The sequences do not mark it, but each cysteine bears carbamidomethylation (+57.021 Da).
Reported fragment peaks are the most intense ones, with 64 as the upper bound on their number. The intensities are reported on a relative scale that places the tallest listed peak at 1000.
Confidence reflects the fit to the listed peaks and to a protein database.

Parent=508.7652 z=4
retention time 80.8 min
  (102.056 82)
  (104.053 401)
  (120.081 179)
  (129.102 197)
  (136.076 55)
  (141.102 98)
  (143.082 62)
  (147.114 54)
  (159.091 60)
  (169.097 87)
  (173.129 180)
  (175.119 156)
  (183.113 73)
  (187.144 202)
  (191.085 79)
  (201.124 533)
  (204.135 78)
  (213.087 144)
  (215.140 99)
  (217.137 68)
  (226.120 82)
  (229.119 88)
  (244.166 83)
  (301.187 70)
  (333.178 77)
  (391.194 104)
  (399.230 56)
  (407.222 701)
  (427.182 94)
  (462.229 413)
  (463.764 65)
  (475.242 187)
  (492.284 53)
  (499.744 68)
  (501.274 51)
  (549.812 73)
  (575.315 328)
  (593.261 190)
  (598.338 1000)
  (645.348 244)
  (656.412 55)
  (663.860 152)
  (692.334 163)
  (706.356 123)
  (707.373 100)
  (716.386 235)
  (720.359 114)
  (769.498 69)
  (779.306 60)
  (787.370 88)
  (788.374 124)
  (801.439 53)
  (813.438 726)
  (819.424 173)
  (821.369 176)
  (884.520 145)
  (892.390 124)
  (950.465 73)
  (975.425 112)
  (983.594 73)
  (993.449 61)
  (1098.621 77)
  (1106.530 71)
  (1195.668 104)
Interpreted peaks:
  175.119 y_1
  475.242 y_3
  645.348 y_5
  716.386 y_6
  813.438 y_7
  407.222 y_7++
  463.764 y_8++
  201.124 b_2
  892.390 b_8
  1106.530 b_10
  183.113 b_2-H2O
  173.129 a_2
  226.120 internal PAG
  102.056 Imm-E
  104.053 Imm-M
  136.076 Imm-Y
ID: ISMEKGDMITLPAGIYHR 0.90
Mods: none
Formula: C89H146N24O26S2
Mass error: +1.7 ppm
Share of listed intensity explained: 39%
Bond coverage: 8 of 17
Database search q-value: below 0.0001
Protein: Acireductone dioxygenase (Adi1, Q99JT9)
Residues: 117-134
Protein's organism: Mus musculus
Probable co-eluting peptide: TDKVFEVMLATDR (3+, m/z 508.93): y_3 391.194, y_4 462.229, y_5 575.315, y_6 706.356, b_6 720.359, b_7 819.424, b_8 950.465

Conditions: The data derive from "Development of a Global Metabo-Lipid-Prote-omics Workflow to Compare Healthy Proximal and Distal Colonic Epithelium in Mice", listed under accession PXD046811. Sample source (organism): Mus musculus. Conditions of this sample: genotype: wild type; health: healthy. The protein sample was treated with trypsin for digestion. Spectra were recorded on Q Exactive HF-X using HCD fragmentation.